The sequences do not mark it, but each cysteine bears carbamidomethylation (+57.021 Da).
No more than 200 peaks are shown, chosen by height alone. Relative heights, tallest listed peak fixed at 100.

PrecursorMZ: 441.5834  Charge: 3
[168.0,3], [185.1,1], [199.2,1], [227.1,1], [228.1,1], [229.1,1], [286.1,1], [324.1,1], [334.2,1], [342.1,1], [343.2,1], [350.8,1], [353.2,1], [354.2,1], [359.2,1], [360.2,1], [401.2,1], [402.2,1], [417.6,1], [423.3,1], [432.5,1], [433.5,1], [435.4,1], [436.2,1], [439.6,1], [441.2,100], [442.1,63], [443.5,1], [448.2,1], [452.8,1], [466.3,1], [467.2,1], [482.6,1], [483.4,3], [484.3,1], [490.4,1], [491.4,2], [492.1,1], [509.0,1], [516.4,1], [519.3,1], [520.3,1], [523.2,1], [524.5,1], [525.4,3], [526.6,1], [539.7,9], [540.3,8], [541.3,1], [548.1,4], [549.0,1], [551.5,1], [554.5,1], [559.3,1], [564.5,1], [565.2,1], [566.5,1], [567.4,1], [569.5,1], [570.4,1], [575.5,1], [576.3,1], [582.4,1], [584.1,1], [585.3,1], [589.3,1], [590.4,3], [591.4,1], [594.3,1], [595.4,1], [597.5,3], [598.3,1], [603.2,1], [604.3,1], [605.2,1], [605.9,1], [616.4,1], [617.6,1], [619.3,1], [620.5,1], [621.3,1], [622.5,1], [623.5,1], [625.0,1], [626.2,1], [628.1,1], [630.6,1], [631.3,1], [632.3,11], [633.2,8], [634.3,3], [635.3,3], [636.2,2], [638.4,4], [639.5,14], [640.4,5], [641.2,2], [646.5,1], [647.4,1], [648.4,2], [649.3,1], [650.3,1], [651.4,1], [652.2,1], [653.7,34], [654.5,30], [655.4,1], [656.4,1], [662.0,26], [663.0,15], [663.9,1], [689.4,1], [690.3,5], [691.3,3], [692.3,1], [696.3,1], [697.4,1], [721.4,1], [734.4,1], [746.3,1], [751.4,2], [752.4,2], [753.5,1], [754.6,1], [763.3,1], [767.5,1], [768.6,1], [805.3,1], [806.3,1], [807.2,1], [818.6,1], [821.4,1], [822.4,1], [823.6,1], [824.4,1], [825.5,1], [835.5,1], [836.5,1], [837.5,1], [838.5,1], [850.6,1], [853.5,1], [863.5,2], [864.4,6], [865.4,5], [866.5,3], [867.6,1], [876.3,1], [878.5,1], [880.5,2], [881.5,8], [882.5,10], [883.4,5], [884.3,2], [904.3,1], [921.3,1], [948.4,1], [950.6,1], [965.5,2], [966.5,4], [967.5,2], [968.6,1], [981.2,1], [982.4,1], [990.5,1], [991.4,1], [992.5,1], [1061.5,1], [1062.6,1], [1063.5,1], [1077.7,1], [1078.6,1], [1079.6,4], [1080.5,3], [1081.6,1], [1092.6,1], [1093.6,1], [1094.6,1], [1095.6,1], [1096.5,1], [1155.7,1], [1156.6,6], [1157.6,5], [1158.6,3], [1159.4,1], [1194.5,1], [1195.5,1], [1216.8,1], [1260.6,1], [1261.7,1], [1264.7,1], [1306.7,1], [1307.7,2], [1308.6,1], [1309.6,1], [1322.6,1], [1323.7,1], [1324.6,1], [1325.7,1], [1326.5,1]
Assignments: [(423.3, "y_3 +YLK"), (548.1, "y_9^2"), (863.5, "z_7"), (432.5, "z_7^2"), (1078.6, "z_9 +SQ"), (539.7, "z_9^2"), (597.5, "z_10^2 +D"), (690.3, "b_6")]
Shortlist: {"LDSQFVLPYLK": "95%"}
Molecular formula: C64H99N13O17
Monoisotopic mass: 1321.7282 Da
Error: +0.1 ppm
Explained intensity: 5%
Bond coverage: 5 of 10
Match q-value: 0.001
Protein match: Nucleoporin NUP157 (NUP157, P40064)
Protein positions: 1075-1085
Residues whose order the peaks leave open: S3-Q4, F5-V6, L7-P8, Y9-K11

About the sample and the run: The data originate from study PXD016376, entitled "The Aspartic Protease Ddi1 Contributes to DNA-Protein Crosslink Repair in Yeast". The sample derives from Saccharomyces cerevisiae. Digested with trypsin. Peptides were fragmented with EThcD and the spectra were recorded on Orbitrap Fusion. Low-resolution MS/MS; allow 0.5 m/z on fragment masses.